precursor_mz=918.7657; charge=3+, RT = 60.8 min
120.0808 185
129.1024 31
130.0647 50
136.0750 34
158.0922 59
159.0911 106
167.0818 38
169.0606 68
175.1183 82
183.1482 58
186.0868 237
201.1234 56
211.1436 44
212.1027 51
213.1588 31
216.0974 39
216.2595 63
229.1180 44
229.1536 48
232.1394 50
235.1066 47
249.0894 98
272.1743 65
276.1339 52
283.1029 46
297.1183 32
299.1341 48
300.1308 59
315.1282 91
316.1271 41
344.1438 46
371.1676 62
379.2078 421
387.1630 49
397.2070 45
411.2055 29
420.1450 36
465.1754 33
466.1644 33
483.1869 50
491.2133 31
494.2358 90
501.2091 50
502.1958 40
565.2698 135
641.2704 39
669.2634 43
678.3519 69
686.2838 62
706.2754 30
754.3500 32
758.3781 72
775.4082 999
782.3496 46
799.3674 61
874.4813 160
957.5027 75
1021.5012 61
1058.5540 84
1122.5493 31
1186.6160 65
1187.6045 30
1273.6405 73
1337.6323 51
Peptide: GQNAEWIVEDFQSGATM(+15.99)VPLADFGR, confident
Modified residues: oxidation on M17
Theoretical neutral mass: 2753.2755 Da
Mass error: -0.1 ppm
Backbone bonds with an ion: 16 of 24
Source protein: Aspergillopepsin, putaitve (AFUA_7G01200, Q4WAG2)
Position in protein: 204-228
Identified fragments:
* 120.0808 = imm. F
* 158.0922 = a2
* 159.0911 = imm. W
* 169.0606 = b2-NH3
* 175.1183 = y1
* 183.1482 = int. PL-CO
* 186.0868 = b2
* 201.1234 = int. VE-CO
* 211.1436 = int. PL
* 213.1588 = int. IV
* 216.0974 = int. QS
* 229.1180 = int. VE
* 232.1394 = y2
* 249.0894 = int. TM(+15.99)
* 276.1339 = int. FQ
* 283.1029 = b3-NH3
* 297.1183 = int. NAE-H2O
* 300.1308 = b3
* 315.1282 = int. NAE
* 316.1271 = int. EW
* 344.1438 = int. VED
* 371.1676 = b4
* 379.2078 = y3
* 387.1630 = int. AEW
* 397.2070 = int. PLAD
* 483.1869 = b5-NH3
* 491.2133 = int. VEDF
* 494.2358 = y4
* 501.2091 = int. NAEW
* 565.2698 = y5
* 669.2634 = b6-NH3
* 678.3519 = y6
* 686.2838 = b6
* 758.3781 = y7-NH3
* 775.4082 = y7
* 782.3496 = b7-NH3
* 799.3674 = b7
* 874.4813 = y8
* 1021.5012 = y9
* 1058.5540 = y10-CH4SO
* 1122.5493 = y10
* 1186.6160 = y12-CH4SO
* 1273.6405 = y13-CH4SO
* 1337.6323 = y13

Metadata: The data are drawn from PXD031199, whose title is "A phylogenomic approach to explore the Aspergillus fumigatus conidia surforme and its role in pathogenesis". Experimental condition: material: conidial surface peptides (trypsin shaving); medium: potato dextrose agar. The digesting enzyme was trypsin. Which instrument? Q Exactive HF.